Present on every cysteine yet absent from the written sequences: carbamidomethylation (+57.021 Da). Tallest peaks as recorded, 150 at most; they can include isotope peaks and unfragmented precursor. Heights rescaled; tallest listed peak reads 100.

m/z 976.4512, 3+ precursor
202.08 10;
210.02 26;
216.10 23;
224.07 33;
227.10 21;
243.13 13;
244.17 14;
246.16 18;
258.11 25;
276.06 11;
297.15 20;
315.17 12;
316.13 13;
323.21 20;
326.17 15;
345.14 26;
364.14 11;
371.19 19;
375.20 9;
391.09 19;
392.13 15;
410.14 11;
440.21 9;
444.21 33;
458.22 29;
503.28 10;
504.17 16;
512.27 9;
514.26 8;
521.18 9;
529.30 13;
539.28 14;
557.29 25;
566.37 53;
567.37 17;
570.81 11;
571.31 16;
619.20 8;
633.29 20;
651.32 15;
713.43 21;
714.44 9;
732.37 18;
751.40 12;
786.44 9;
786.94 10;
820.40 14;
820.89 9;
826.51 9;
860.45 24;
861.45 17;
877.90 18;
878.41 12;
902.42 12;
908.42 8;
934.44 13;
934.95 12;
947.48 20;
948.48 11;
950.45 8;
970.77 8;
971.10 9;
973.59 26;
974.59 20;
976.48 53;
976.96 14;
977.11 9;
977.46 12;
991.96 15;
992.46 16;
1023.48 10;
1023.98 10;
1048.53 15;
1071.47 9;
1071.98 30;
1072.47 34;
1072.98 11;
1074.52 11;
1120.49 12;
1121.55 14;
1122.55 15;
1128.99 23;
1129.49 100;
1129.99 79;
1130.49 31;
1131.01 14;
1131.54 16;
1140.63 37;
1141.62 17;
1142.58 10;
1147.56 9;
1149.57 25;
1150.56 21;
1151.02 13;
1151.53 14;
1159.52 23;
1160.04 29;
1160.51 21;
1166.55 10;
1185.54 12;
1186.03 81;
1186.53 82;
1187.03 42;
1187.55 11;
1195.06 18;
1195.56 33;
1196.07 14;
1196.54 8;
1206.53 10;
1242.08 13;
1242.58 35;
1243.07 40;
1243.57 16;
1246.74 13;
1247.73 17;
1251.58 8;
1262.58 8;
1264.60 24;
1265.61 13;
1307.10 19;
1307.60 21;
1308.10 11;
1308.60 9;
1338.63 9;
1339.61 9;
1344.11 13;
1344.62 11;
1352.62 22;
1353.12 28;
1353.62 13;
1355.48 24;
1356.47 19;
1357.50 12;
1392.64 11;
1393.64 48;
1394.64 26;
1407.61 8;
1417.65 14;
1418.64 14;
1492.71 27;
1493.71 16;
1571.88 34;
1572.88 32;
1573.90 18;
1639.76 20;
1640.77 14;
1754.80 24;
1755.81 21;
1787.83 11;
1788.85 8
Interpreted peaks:
y2	246.16
y3	375.20
y5	633.29
y7	860.45
y8	947.48
y9	1048.53
y10	1149.57
y11	1264.60
y12	1393.64
y13	1492.71
y14	1639.76
y14++	820.40
y15	1754.80
y15++	877.90
y16++	934.44
y17++	991.96
y18++	1071.98
y19++	1129.49
y20++	1186.03
y21++	1242.58
y22++	1307.10
b3	315.17
b4	444.21
b5	557.29
y19-H2O++	1120.49
b3-H2O	297.15
b5-H2O	539.28
b12-H2O	1417.65
a5	529.30
precursor-NH3+++	970.77
int SQE	345.14
int QEL	371.19
int DCD	391.09
int SQEL	458.22
int IDCD	504.17
y7 isotope	861.45
y15++ isotope	878.41
y16++ isotope	934.95
y8 isotope	948.48
precursor-NH3+++ isotope	971.10
y17++ isotope	992.46
y18++ isotope	1072.47
y19++ isotope	1129.99
y19++ 2nd isotope	1130.49
y20++ isotope	1186.53
y20++ 2nd isotope	1187.03
y21++ isotope	1243.07
y21++ 2nd isotope	1243.57
y11 isotope	1265.61
y22++ isotope	1307.60
y22++ 2nd isotope	1308.10
y22++ 3rd isotope	1308.60
y12 isotope	1394.64
b12-H2O isotope	1418.64
y13 isotope	1493.71
y14 isotope	1640.77
y15 isotope	1755.81
Best hit: VSQELIDCDIDFVEDTTSKVEEEAR 99%
Error: -2.5 ppm; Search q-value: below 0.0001; Source protein: IP13321p (Dmel\CG15784, Q9W4C1); Location: 20-44

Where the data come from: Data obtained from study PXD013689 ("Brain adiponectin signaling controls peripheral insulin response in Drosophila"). Origin (species): Drosophila melanogaster. The sample: material: whole larvae lysate; extract: anti-Myc immunoprecipitation. The peptides come from proteins digested with trypsin. The mass spectrometer used for acquisition was Q Exactive.